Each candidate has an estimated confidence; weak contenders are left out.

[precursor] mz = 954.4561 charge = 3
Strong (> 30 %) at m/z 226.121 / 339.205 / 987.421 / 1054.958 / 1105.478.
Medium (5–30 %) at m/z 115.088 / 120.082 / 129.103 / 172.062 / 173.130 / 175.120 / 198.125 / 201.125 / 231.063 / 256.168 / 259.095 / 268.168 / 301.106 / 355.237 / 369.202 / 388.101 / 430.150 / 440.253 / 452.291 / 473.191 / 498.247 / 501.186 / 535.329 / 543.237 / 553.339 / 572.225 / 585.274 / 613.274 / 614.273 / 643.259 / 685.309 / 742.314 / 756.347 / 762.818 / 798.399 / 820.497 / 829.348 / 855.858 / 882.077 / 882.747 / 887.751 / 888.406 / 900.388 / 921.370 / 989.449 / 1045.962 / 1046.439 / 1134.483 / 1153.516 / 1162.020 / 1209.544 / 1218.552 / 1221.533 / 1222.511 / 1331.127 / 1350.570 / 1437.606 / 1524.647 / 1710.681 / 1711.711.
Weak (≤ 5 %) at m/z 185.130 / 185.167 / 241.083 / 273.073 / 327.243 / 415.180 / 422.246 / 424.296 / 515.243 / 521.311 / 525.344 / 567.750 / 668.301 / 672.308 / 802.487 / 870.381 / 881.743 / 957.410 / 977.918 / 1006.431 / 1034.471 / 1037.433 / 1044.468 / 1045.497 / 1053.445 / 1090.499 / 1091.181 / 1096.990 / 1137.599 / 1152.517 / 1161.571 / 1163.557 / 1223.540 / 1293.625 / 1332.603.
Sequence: TVPQLLTPGLMGESSESFSASEDEGHR
Reliability: high, 99%
Mods: none
Intensity explained: 62%
Order not shown by the fragments: T1-V2, P3-Q4, G12-E13, G25-H26
Identified fragments:
mz,ion
120.082,imm(F)
173.130,a2
175.120,y1
198.125,internal PQ-CO
201.125,b2
226.121,internal PQ
268.168,internal PGL
339.205,internal PQL
355.237,internal QLL
369.202,y3
415.180,y7^2
452.291,internal PQLL
498.247,y4
521.311,b5-H2O
553.339,internal PQLLT
567.750,y10^2
585.274,internal PGLMGE
613.274,y5
742.314,y6
762.818,y14^2
829.348,y7
855.858,y16^2
887.751,y25^3
900.388,y8
921.370,y17^2
977.918,y18^2
987.421,y9
1006.431,y19^2
1045.962,y20-H2O^2
1046.439,y20-NH3^2
1054.958,y20^2
1105.478,y21^2
1134.483,y10
1153.516,y22-NH3^2
1162.020,y22^2
1209.544,y23-H2O^2
1218.552,y23^2
1221.533,y11
1331.127,y25^2
1350.570,y12
1437.606,y13
1524.647,y14
1710.681,y16

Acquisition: The specimen is from Homo sapiens. For digestion, trypsin was used. Fragmentation type: HCD.